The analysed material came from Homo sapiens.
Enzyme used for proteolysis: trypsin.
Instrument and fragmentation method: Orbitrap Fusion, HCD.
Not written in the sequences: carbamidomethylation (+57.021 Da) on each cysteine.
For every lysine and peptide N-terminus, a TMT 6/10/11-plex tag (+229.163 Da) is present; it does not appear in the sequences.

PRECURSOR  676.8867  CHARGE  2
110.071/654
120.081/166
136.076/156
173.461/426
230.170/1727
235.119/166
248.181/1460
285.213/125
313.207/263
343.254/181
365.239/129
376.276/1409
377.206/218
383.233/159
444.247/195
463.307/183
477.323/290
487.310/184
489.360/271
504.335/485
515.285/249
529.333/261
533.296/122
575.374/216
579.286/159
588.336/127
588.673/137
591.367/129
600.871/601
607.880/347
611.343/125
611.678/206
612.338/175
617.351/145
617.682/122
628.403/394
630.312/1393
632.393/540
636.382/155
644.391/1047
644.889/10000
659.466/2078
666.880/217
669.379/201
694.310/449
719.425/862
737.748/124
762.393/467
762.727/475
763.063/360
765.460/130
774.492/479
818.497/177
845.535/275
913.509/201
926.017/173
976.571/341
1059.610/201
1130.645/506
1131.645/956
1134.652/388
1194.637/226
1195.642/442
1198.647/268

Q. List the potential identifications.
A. {"M[Oxidation]MAN[Deamidated]GILK": 0.99}

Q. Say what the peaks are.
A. 376.276 y1 +K | 489.360 y2 +L | 659.466 y4 +GI | 774.492 y5 +N[Deamidated] | 845.535 y6 +A | 976.571 y7 +M | 377.206 b1 +M[Oxidation] | 579.286 b3 +MA | 694.310 b4 +N[Deamidated] | 444.247 b2-CH4SO | 515.285 b3-CH4SO | 630.312 b4-CH4SO | 913.509 b7-CH4SO | 644.889 precursor-CH4SO 2+ | 230.170 tag ion

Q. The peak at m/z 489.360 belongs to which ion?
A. Assignment for m/z 489.360: y2, i.e. the last 2 residues (LK), charge 1+.

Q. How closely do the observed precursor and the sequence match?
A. The calculated m/z is 676.8877, so the error is -1.5 ppm.

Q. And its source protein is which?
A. Adenosylhomocysteinase (AHCY, P23526), residues 167 to 174.